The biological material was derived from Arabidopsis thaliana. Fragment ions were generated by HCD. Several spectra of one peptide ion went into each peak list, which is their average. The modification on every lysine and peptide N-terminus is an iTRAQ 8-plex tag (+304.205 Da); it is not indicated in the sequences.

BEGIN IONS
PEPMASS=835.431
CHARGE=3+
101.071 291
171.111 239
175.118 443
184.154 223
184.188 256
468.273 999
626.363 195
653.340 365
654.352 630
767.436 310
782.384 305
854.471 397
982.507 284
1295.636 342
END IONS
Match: YWLSVGAQPTDTVESMLFR, 0.99
Formula: C107[13C]7H174N27[15N]O33S; Intensity explained: 86%; Species: Arabidopsis thaliana
Assigned peaks: Imm-Q 101.07, y(1) 175.12, b(1) 468.27, a(2) 626.36, y(5) 653.34, b(2) 654.35, b(3) 767.44, y(6) 782.38, b(4) 854.47, y(8) 982.51, y(11) 1295.64